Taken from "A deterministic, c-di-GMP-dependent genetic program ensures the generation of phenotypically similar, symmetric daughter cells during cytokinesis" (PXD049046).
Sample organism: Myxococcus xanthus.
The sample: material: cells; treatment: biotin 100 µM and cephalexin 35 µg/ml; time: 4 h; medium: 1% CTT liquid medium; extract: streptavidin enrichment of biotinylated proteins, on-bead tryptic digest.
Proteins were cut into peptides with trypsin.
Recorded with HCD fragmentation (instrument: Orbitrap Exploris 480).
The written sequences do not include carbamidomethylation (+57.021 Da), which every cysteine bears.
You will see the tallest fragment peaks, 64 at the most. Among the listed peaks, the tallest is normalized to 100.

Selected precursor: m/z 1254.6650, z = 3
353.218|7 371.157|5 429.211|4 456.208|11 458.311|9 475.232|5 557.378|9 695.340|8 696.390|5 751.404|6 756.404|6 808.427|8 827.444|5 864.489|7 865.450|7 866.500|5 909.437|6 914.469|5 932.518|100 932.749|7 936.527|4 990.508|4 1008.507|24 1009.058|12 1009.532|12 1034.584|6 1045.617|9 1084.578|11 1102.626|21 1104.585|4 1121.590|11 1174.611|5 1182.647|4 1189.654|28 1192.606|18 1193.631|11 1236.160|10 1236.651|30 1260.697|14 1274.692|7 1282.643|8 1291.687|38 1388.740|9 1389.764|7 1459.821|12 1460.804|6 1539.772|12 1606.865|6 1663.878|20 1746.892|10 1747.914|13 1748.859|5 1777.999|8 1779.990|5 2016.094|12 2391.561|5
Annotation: 458.311 y4, 557.378 y5 +V, 932.518 y8 +PYD, 1045.617 y9 +I, 1102.626 y10 +G, 1189.654 y11 +S, 1260.697 y12 +A, 1606.865 y15 +FAQ, 1663.878 y16 +G, 2016.094 y20, 1236.160 y25++, 909.437 b9, 1008.507 b10 +V, 1121.590 b11 +I, 1192.606 b12 +A, 1291.687 b13 +V, 1388.740 b14 +P, 1746.892 b18, 990.508 b10-H2O, 1174.611 b12-H2O, 353.218 internal PAAI, 371.157 internal PSAD, 456.208 internal PDSGV
Putative peptide: EQPAPSADLVIAVPDSGVPAAIGFAQASGIPYDVGLIR (highly likely)
Measured neutral mass: 3760.973 Da